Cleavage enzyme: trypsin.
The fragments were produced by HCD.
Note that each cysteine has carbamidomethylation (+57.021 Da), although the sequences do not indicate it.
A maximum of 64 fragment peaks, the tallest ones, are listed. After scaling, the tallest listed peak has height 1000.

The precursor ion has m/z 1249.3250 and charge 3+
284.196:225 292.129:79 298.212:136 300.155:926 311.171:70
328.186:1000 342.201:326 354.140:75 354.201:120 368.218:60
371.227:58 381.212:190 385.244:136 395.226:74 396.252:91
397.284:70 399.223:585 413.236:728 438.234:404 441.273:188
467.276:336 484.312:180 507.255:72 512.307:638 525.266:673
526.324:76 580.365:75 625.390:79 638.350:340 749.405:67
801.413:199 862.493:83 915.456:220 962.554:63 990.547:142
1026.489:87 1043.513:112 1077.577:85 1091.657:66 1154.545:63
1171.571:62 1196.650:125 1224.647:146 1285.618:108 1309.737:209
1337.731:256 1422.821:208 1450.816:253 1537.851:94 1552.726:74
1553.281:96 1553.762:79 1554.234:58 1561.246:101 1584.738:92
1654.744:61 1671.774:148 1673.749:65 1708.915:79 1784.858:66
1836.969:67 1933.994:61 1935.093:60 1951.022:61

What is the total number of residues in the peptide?
Peptide length = 34 residues.

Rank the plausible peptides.
1. VLDLAIPVNRPGQLQSFLLSGNQNQQNYLSGFSK	99%

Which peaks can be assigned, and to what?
{"381.212": "y3", "438.234": "y4", "525.266": "y5", "638.350": "y6", "801.413": "y7", "915.456": "y8", "1043.513": "y9", "1171.571": "y10", "1285.618": "y11", "1584.738": "y14", "1671.774": "y15", "1784.858": "y16", "328.186": "b3", "441.273": "b4", "512.307": "b5", "625.390": "b6", "1091.657": "b10", "507.255": "y5-H2O", "1026.489": "y9-NH3", "1154.545": "y10-NH3", "1654.744": "y15-NH3", "484.312": "a5", "292.129": "int(SGF)", "298.212": "int(LAI)", "300.155": "int(DLA)", "311.171": "int(PVN)", "342.201": "int(LDL)", "371.227": "int(LLSG)", "413.236": "int(LDLA)"}

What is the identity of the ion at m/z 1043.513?
That's y9 at m/z 1043.513, in other words the last 9 residues (QNYLSGFSK), charge 1+.